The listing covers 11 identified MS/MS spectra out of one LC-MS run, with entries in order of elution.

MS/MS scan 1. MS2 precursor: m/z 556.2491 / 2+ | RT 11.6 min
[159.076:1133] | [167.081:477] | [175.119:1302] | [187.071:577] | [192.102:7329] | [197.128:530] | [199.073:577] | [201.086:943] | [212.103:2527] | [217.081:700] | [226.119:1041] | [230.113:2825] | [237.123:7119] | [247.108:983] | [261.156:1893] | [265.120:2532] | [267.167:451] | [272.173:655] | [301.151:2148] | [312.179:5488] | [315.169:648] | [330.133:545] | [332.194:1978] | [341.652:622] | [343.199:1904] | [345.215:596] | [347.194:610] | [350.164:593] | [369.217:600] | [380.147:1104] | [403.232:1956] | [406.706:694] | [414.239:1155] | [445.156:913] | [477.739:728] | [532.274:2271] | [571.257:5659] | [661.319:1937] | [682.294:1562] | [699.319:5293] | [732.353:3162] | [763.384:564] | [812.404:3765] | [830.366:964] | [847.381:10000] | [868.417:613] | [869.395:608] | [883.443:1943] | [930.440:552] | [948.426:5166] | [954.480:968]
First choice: YTDAEEAANK
ID confidence: 0.99
Alternative assignments: -
Precursor error: +0.6 ppm
Bond coverage: 8 of 9
Neutral mass: 1110.484 Da
Ions assigned:
y2	261.156
y3	332.194
y4	403.232
y5	532.274
y6	661.319
y7	732.353
y8	847.381
y9	948.426
b2	265.120
b3	380.147
y3-NH3	315.169
y8-NH3	830.366
b2-H2O	247.108
a2	237.123
int(DA)	187.071
int(TD-H2O)	199.073
int(AE)	201.086
int(TD)	217.081
int(AEE)	330.133
int(DAEE)	445.156
Looks chimeric with: ASAALQGSDHR/2 at m/z 556.78, with b2 159.076, y1 175.119, b3 230.113, b4 301.151, y2 312.179, b5 414.239, y5 571.257, y6 699.319, y7 812.404, y8 883.443, y9 954.480

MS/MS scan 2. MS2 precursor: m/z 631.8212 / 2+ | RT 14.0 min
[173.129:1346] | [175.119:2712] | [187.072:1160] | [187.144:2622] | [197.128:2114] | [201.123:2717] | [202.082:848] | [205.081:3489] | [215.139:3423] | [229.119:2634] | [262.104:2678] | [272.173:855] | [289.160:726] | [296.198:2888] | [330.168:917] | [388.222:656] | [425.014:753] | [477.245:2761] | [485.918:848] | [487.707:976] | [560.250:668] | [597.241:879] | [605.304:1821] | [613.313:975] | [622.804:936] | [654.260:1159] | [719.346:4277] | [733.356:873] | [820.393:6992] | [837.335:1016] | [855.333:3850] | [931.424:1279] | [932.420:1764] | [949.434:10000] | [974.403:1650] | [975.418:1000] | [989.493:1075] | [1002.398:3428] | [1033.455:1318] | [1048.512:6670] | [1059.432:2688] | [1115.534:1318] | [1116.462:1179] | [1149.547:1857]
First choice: LTVETNQSTNR
ID confidence: 0.99
Alternative assignments: -
Precursor error: +1.3 ppm
Bond coverage: 9 of 10
Neutral mass: 1261.628 Da
Ions assigned:
y1	175.119
y2	289.160
y4	477.245
y5	605.304
y6	719.346
y7	820.393
y8	949.434
y9	1048.512
y10	1149.547
b2	215.139
y8-H2O	931.424
y8-NH3	932.420
b2-H2O	197.128
b3-H2O	296.198
a2	187.144
prec-H2O++	622.804
int(TV-CO)	173.129
int(TV)	201.123
int(VE)	229.119
int(TVE)	330.168

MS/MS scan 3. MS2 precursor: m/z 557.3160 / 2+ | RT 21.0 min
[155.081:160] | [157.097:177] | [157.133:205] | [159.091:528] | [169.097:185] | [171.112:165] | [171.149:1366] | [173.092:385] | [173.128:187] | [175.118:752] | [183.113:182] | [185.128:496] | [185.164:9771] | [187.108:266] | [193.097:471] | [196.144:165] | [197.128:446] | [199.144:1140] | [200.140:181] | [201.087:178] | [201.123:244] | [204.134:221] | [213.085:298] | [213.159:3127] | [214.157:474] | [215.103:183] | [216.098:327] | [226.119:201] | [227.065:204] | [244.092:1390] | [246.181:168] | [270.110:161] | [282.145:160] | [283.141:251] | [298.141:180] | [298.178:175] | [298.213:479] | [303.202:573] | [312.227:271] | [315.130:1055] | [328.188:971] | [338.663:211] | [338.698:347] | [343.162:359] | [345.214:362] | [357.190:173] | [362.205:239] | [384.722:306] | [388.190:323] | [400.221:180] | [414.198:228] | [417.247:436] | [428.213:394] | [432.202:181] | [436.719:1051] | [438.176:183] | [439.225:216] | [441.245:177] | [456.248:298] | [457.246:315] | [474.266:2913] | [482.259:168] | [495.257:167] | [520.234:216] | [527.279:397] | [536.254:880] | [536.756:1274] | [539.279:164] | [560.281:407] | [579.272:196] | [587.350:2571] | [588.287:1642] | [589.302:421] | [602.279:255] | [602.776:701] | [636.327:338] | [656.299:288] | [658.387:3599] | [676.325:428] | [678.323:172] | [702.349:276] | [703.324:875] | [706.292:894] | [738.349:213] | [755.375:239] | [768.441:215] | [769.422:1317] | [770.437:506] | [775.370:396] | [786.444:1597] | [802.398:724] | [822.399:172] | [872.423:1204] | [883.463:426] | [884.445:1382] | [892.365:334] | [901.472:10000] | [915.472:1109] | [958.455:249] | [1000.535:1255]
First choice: LVDQALGNGVK
ID confidence: 0.99
Alternative assignments: -
Precursor error: -1.4 ppm
Bond coverage: 9 of 10
Neutral mass: 1112.617 Da
Ions assigned:
y2	246.181
y3	303.202
y4	417.247
y5	474.266
y6	587.350
y7	658.387
y8	786.444
y9	901.472
y10	1000.535
b2	213.159
b3	328.188
b4	456.248
b5	527.279
y4-NH3	400.221
y8-NH3	769.422
y9-H2O	883.463
y9-NH3	884.445
a2	185.164
int(GV)	157.097
int(AL-CO)	157.133
int(LG)	171.112
int(AL)	185.128
int(VD-CO)	187.108
int(VD)	215.103
int(DQ-CO)	216.098
int(DQ)	244.092
int(DQA)	315.130
int(VDQ)	343.162
int(VDQA)	414.198
int(DQAL)	428.213

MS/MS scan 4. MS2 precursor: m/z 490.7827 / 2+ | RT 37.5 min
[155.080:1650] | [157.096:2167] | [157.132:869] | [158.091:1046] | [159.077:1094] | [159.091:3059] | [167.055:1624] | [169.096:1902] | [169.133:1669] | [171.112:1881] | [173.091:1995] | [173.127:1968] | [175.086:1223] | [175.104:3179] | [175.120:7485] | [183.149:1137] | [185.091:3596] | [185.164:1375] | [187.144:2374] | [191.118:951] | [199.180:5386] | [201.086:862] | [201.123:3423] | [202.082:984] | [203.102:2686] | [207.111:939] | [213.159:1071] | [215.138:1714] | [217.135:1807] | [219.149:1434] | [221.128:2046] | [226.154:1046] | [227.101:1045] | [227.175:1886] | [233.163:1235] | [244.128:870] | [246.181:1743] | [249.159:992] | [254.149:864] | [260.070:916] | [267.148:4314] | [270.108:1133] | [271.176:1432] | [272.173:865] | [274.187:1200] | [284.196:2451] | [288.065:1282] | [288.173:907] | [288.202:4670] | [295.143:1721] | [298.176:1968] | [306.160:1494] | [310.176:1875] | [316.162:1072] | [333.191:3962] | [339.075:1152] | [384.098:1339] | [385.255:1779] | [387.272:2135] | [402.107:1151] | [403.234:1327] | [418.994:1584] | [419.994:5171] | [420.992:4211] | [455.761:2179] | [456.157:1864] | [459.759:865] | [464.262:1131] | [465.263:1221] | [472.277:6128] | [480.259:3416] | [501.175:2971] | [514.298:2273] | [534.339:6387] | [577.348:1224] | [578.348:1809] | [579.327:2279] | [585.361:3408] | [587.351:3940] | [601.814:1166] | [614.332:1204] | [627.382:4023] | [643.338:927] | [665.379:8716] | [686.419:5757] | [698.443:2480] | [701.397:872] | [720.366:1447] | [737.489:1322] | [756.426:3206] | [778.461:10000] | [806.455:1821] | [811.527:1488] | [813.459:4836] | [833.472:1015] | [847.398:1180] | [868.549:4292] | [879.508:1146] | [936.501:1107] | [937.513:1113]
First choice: TTLMFVIR
ID confidence: 0.99
Alternative assignments: -
Precursor error: -1.7 ppm
Bond coverage: 7 of 7
Neutral mass: 979.551 Da
Ions assigned:
y1	175.120
y2	288.202
y3	387.272
y4	534.339
y5	665.379
y5++	333.191
y6	778.461
y7	879.508
b2	203.102
b7	806.455
y1-NH3	158.091
y2-NH3	271.176
b2-H2O	185.091
b3-H2O	298.176

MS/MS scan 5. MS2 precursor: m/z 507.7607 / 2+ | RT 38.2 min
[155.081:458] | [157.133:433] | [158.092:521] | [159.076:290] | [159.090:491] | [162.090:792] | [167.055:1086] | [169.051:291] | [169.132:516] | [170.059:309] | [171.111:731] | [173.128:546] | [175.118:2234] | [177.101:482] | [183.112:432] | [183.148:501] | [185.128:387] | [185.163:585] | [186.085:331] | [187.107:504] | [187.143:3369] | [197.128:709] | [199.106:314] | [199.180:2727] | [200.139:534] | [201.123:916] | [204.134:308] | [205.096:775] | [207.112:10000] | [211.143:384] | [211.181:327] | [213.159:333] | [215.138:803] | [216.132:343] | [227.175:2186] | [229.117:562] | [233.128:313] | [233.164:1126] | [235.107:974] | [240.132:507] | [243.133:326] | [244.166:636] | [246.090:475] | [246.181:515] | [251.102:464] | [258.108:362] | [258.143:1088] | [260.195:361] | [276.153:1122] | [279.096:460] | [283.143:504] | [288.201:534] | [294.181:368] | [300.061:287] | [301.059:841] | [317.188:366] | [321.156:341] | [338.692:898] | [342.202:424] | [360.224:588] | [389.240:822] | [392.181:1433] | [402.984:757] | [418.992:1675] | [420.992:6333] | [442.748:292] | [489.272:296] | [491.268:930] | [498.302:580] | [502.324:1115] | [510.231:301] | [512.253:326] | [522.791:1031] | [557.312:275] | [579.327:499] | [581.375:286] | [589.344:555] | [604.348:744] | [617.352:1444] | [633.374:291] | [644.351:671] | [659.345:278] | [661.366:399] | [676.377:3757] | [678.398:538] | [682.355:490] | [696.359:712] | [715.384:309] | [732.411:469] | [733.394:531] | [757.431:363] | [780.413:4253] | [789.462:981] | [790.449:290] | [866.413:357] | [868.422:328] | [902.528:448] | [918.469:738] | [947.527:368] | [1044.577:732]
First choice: SFYDLLEK
ID confidence: 0.99
Alternative assignments: -
Precursor error: -0.1 ppm
Bond coverage: 6 of 7
Protein match: Cytochrome c oxidase subunit 5C (LOC104224683, A0A1U7W7R9)
Neutral mass: 1013.507 Da
Ions assigned:
y2	276.153
y3	389.240
y4	502.324
y5	617.352
y6	780.413
b2	235.107
b7	868.422
y2-H2O	258.143
a2	207.112
int(DLL)	342.202
int(YDL)	392.181
Looks chimeric with: LLRDYQELMNVK/3 at m/z 507.94, with b2 227.175, y2 246.181, y3 360.224, y4 491.268, b4 498.302, y5 604.348, b5 661.366, y6 733.394, b7 918.469

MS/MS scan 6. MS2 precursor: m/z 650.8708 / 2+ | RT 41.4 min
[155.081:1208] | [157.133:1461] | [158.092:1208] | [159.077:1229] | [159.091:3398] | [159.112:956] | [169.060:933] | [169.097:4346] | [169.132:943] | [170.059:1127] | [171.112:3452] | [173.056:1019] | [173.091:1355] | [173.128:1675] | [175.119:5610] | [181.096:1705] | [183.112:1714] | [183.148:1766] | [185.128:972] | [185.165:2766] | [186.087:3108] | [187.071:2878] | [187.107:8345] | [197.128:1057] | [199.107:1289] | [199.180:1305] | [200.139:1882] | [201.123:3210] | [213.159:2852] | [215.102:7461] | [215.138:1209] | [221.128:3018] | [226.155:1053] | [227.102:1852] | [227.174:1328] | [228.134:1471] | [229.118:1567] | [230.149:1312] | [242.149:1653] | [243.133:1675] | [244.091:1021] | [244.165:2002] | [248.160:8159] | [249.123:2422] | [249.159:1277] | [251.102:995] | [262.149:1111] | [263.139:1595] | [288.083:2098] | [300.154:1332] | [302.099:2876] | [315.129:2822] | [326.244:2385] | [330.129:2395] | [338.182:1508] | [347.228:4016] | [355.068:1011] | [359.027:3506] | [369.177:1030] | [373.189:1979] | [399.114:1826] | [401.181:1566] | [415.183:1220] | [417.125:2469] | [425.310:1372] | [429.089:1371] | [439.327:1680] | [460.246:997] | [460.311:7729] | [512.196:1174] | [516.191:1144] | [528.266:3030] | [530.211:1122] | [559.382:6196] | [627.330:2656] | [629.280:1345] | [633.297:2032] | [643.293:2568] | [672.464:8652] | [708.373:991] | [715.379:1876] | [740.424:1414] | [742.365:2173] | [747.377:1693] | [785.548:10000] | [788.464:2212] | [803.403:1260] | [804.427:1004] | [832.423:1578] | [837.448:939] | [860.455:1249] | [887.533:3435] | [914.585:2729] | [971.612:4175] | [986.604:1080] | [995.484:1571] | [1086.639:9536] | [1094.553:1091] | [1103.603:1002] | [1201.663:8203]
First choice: VDDGELLVLVTK
ID confidence: 0.99
Alternative assignments: -
Precursor error: -1.2 ppm
Bond coverage: 10 of 11
Neutral mass: 1299.727 Da
Ions assigned:
y2	248.160
y3	347.228
y4	460.311
y5	559.382
y6	672.464
y7	785.548
y8	914.585
y9	971.612
y10	1086.639
y11	1201.663
b2	215.102
b3	330.129
b5	516.191
b6	629.280
b7	742.365
y2-H2O	230.149
a2	187.107
int(DDG)	288.083
int(GEL)	300.154
int(DGE)	302.099
int(LLV)	326.244
int(DGEL)	415.183
int(DDGE)	417.125
int(LVLV)	425.310
int(LLVL)	439.327

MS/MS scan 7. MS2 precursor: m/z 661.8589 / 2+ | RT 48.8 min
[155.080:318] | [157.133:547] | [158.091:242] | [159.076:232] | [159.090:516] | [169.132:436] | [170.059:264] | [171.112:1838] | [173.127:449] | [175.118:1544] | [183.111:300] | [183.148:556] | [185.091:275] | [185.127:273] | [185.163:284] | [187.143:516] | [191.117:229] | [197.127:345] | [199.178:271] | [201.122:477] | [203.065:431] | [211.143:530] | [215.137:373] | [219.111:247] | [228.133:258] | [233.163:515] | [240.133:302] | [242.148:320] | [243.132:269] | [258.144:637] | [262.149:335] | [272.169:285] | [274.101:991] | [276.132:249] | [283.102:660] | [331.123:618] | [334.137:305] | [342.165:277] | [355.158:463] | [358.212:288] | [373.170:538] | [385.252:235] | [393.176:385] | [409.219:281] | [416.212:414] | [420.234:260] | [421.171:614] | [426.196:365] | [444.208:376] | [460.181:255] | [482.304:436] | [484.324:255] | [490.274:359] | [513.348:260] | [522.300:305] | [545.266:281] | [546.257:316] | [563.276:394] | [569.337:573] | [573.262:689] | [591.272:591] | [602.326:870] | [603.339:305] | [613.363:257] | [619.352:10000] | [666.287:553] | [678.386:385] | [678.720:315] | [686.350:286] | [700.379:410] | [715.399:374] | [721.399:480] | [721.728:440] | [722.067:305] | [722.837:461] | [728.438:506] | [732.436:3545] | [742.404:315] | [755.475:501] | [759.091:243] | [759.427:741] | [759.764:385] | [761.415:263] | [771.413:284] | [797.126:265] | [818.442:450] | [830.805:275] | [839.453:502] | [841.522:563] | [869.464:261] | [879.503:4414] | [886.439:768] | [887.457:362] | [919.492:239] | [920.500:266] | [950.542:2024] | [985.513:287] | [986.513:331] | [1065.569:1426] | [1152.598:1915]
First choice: GLSDAFIPLFSR
ID confidence: 0.99
Alternative assignments: -
Precursor error: +0.2 ppm
Bond coverage: 10 of 11
Neutral mass: 1321.703 Da
Ions assigned:
y1	175.118
y2	262.149
y3	409.219
y4	522.300
y5	619.352
y6	732.436
y7	879.503
y8	950.542
y9	1065.569
y10	1152.598
b2	171.112
b3	258.144
b4	373.170
b5	444.208
b6	591.272
y1-NH3	158.091
y5-NH3	602.326
y6-NH3++	358.212
b3-H2O	240.133
b4-H2O	355.158
b5-H2O	426.196
b6-H2O	573.262
b7-H2O	686.350
a5	416.212
a6	563.276
int(LS-CO)	173.127
int(LS-H2O)	183.111
int(IP-CO)	183.148
int(AF-CO)	191.117
int(LS)	201.122
int(SD)	203.065
int(IP)	211.143
int(AF)	219.111
int(SDA)	274.101
int(DAF)	334.137
int(SDAF)	421.171

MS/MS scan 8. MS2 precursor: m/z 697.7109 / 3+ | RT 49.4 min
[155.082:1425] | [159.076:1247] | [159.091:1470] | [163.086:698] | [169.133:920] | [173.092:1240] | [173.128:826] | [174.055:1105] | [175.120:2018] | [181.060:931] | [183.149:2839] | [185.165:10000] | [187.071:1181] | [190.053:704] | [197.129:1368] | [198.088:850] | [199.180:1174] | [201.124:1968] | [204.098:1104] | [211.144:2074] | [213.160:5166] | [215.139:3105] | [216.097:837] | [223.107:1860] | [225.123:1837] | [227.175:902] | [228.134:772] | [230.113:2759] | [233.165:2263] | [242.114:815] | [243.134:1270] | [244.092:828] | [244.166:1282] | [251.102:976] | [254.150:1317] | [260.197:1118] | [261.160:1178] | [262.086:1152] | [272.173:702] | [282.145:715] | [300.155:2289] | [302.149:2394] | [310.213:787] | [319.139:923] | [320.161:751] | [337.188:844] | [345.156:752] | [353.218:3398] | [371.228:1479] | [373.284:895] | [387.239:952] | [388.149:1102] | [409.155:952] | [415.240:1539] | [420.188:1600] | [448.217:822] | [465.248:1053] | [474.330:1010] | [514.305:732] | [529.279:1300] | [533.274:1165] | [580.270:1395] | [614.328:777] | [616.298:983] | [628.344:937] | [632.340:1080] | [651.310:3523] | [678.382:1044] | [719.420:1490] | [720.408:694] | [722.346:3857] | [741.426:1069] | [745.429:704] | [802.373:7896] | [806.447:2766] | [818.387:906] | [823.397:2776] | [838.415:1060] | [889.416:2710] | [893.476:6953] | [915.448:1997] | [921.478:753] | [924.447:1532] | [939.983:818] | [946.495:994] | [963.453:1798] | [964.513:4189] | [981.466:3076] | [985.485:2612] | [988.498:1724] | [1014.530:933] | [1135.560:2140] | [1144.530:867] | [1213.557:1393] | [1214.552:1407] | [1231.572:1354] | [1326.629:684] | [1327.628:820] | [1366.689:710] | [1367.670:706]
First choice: VLPGFLGGSADLASSNMTLLK
ID confidence: 0.99
Alternative assignments: -
Precursor error: +1.3 ppm
Bond coverage: 13 of 20
Protein match: transketolase (LOC104229284, A0A1U7X152)
Neutral mass: 2090.111 Da
Ions assigned:
y2	260.197
y3	373.284
y4	474.330
y6	719.420
y7	806.447
y8	893.476
y9	964.513
y12++	632.340
y19++	939.983
b2	213.160
b3	310.213
b5	514.305
b8	741.426
b11	1014.530
y9-H2O	946.495
a2	185.165
int(GSA-H2O)	198.088
int(GSA)	216.097
int(LGG)	228.134
int(ADL)	300.155
int(PGF)	302.149
int(PGFLGG)	529.279

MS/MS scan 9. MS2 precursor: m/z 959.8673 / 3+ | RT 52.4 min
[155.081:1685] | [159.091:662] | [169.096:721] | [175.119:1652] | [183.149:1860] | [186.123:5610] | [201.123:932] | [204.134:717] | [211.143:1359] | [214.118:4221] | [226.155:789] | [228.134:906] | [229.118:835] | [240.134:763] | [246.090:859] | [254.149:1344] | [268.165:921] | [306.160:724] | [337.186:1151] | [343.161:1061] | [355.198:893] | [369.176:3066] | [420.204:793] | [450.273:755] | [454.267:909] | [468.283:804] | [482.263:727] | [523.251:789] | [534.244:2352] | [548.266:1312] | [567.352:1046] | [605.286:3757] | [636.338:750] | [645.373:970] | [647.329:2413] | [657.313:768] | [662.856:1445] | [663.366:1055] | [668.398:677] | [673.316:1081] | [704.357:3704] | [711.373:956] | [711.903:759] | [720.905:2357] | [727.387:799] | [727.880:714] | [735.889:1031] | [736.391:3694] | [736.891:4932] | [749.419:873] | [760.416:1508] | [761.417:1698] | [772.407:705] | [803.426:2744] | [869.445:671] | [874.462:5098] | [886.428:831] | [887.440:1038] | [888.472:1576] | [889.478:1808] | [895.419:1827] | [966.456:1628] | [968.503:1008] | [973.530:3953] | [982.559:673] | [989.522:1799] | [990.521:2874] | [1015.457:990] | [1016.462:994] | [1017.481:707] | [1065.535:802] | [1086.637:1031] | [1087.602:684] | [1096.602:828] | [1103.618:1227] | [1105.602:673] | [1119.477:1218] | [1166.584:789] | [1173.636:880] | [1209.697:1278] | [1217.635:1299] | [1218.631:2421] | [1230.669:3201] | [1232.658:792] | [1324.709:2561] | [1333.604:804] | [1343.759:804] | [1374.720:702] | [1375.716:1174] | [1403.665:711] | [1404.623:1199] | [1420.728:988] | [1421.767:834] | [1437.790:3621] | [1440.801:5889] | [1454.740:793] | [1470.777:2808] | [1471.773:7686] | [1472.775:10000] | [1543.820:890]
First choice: VEKPTLSNINLDIPIGSLVAVVGGTGEGK
ID confidence: 0.99
Alternative assignments: -
Precursor error: -2.0 ppm
Bond coverage: 18 of 28
Neutral mass: 2876.580 Da
Ions assigned:
y2	204.134
y6	548.266
y7	605.286
y8	704.357
y9	803.426
y10	874.462
y11	973.530
y13	1173.636
y14	1230.669
y15	1343.759
y16	1440.801
y16++	720.905
y23++	1105.602
b2	229.118
b4	454.267
b6	668.398
b9	982.559
b10	1096.602
b11	1209.697
b12	1324.709
b12++	662.856
b13	1437.790
y2-H2O	186.123
y15-H2O++	663.366
y16-H2O++	711.903
a2	201.123
int(VGG)	214.118
int(PIG)	268.165
int(EKP-H2O)	337.186
int(NLD)	343.161
int(EKP)	355.198
int(PIGSL)	468.283
int(PIGSLV)	567.352

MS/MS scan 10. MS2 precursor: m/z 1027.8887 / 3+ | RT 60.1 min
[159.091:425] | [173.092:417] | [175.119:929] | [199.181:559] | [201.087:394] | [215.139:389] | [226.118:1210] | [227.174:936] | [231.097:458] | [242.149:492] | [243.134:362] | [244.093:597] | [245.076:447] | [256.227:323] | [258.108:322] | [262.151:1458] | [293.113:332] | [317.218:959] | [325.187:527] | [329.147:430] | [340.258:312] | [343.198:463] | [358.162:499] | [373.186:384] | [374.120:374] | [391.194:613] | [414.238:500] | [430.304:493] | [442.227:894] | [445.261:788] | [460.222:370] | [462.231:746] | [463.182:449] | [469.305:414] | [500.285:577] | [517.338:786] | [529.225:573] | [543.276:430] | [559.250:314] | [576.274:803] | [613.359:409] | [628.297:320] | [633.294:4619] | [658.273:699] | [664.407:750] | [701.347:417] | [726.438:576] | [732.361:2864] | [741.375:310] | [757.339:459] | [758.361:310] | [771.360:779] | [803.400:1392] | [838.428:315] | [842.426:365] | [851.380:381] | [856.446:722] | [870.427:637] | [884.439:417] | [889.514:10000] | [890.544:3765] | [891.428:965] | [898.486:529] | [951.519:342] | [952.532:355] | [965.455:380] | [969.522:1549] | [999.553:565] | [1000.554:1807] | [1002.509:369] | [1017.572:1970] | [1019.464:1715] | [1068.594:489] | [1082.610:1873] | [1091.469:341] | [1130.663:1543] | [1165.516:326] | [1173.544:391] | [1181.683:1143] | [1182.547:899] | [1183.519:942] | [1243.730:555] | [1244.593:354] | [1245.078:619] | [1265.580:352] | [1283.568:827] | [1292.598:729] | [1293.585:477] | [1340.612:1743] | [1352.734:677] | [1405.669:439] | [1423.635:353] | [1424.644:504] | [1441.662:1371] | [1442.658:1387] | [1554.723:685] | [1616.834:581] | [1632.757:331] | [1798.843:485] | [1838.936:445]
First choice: ILLESGLGDAIVGGGIEDELLQPQFSIGLK
ID confidence: 0.90
Alternative assignments: -
Precursor error: -6.6 ppm
Bond coverage: 19 of 29
Neutral mass: 3080.644 Da
Ions assigned:
y3	317.218
y4	430.304
y5	517.338
y6	664.407
y8	889.514
y8++	445.261
y9	1017.572
y10	1130.663
y11	1243.730
y14	1616.834
y19++	1000.554
b2	227.174
b3	340.258
b4	469.305
b6	613.359
b7	726.438
b9	898.486
b10	969.522
b11	1082.610
b12	1181.683
b15	1352.734
b19	1838.936
y9-H2O	999.553
y9-H2O++	500.285
b10-H2O	951.519
a2	199.181
int(GDA)	244.093
int(IED)	358.162
int(PQF)	373.186
int(EDE)	374.120
int(PQFS)	460.222

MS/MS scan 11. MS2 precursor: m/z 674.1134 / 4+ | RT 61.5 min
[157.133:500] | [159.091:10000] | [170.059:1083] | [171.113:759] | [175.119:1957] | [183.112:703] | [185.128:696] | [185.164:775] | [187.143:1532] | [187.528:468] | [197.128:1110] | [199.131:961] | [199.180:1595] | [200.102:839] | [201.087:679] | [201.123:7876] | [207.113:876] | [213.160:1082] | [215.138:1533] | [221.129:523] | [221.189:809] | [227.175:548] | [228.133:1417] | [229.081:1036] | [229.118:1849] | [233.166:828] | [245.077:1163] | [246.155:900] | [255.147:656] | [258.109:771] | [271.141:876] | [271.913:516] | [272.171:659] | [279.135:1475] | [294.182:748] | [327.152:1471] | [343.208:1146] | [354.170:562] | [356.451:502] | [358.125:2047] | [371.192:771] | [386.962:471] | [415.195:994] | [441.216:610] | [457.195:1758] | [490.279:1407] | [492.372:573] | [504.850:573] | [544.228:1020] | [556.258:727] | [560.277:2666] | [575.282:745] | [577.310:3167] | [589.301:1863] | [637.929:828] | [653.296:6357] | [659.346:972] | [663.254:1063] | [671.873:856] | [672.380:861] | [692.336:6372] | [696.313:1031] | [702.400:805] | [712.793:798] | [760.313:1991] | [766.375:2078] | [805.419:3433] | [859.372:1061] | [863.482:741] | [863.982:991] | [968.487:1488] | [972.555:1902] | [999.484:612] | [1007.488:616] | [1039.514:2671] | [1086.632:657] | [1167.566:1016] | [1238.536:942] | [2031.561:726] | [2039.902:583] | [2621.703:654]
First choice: LTYKPVVGNLQEIAQAYIDSFAPR
ID confidence: 0.99
Alternative assignments: -
Precursor error: +0.8 ppm
Bond coverage: 13 of 23
Neutral mass: 2692.424 Da
Ions assigned:
y1	175.119
y2	272.171
y3	343.208
y4	490.279
y5	577.310
y6	692.336
y7	805.419
y8	968.487
y9	1039.514
y10	1167.566
b2	215.138
b9	972.555
b12++	671.873
b16++	863.482
y2-NH3	255.147
y5-NH3	560.277
y10-H2O++	575.282
b2-H2O	197.128
a2	187.143
int(VGN)	271.141
int(LQE)	371.192
b12++ iso1	672.380
b16++ iso1	863.982

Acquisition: The sample was sourced from Nicotiana benthamiana. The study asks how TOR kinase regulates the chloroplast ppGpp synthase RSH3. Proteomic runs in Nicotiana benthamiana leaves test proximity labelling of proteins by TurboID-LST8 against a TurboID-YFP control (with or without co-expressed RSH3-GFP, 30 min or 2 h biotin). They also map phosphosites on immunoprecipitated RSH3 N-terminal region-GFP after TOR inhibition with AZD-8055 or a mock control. The digest was prepared with trypsin. Instrument = Q Exactive; fragmentation = HCD.